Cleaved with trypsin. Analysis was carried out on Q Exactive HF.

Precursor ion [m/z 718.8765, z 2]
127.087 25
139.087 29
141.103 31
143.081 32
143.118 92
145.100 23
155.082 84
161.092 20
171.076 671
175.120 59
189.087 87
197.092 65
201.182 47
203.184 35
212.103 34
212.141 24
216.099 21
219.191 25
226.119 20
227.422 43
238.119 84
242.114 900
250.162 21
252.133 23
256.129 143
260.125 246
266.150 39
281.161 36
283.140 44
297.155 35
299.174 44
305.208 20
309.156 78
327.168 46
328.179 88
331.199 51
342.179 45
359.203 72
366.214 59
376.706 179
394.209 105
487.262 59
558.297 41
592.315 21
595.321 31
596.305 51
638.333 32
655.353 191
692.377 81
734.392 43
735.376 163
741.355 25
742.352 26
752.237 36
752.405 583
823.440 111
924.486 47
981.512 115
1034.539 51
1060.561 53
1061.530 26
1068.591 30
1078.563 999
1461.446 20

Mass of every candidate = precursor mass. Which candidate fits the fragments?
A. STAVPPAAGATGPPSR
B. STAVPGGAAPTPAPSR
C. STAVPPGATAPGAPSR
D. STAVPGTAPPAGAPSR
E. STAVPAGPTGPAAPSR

D, sequence STAVPGTAPPAGAPSR.

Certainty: firm, 99%
Fragment annotation: {"b_13": 1078.563, "b_3-H2O": 242.114, "b_2-H2O": 171.076, "y_8": 752.405, "b_3": 260.125, "y_7": 655.353, "y_8 2+": 376.706, "y_8-NH3": 735.376, "internal PGT": 256.129, "y_11": 981.512, "y_9": 823.440, "internal PPAGA": 394.209, "b_2": 189.087, "internal PGT-H2O": 238.119, "internal PG": 155.082, "y_3": 359.203, "y_5": 487.262, "y_1": 175.120, "b_7-H2O": 596.305, "y_10": 924.486, "internal PGTA": 327.168, "y_3-NH3": 342.179, "y_8-H2O": 734.392, "y_6": 558.297, "internal APP": 266.150, "internal PAGA": 297.155, "y_7-NH3": 638.333, "y_12-NH3": 1061.530, "internal PG-CO": 127.087, "a_2": 161.092, "internal PAG": 226.119}